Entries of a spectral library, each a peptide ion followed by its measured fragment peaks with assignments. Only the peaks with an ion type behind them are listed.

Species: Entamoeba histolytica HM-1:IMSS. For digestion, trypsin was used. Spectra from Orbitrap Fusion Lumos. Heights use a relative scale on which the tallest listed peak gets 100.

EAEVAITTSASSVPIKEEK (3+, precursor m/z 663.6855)
157.133 ... 22 (int(AI-CO))
173.092 ... 37 (a2)
183.076 ... 29 (b2-H2O)
185.129 ... 17 (int(AI))
201.087 ... 31 (b2)
229.119 ... 16 (int(EV))
276.155 ... 17 (y2)
300.156 ... 15 (int(AEV))
312.119 ... 44 (b3-H2O)
330.129 ... 32 (b3)
411.188 ... 41 (b4-H2O)
482.224 ... 20 (b5-H2O)
533.295 ... 17 (y4)
587.820 ... 17 (y11++)
638.342 ... 17 (y12++)
688.867 ... 39 (y13++)
743.429 ... 100 (y6)
745.415 ... 18 (y14++)
780.929 ... 22 (y15++)
781.428 ... 26 (y15++ isotope)
929.530 ... 25 (y8)
1016.562 ... 37 (y9)
1087.599 ... 28 (y10)
1174.633 ... 34 (y11)
1275.682 ... 20 (y12)
1376.729 ... 19 (y13)
Conf.: confident

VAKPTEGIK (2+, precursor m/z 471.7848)
102.055 ... 4 (imm(E))
129.102 ... 100 (y1-H2O)
130.086 ... 21 (y1-NH3)
143.118 ... 8 (a2)
147.113 ... 34 (y1)
171.113 ... 5 (b2)
317.219 ... 4 (y3)
322.684 ... 4 (y6++)
385.172 ... 4 (int(PTEG))
386.732 ... 8 (y7++)
498.256 ... 4 (int(PTEGI))
626.349 ... 7 (b6)
644.361 ... 48 (y6)
772.455 ... 8 (y7)
843.495 ... 5 (y8)
Conf.: confident

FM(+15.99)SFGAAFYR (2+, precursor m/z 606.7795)
136.076 ... 14 (imm(Y))
175.119 ... 15 (y1)
231.113 ... 14 (b2-CH4SO)
295.111 ... 19 (b2)
318.145 ... 6 (b3-CH4SO)
321.155 ... 4 (y2-NH3)
338.183 ... 4 (y2)
364.133 ... 7 (b3-H2O)
382.144 ... 7 (b3)
485.251 ... 7 (y3)
556.288 ... 10 (y4)
574.780 ... 7 (prec-CH4SO++)
627.326 ... 10 (y5)
667.316 ... 4 (y6-NH3)
684.346 ... 43 (y6)
831.414 ... 26 (y7)
900.435 ... 8 (y8-H2O)
918.445 ... 100 (y8)
1001.479 ... 6 (y9-CH4SO)
Conf.: confident

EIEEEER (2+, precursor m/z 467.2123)
102.055 ... 82 (a1)
175.119 ... 79 (y1)
215.139 ... 76 (a2)
225.124 ... 23 (b2-H2O)
304.161 ... 38 (y2)
433.205 ... 51 (y3)
544.236 ... 24 (y4-H2O)
562.248 ... 78 (y4)
673.277 ... 50 (y5-H2O)
691.288 ... 100 (y5)
Conf.: confident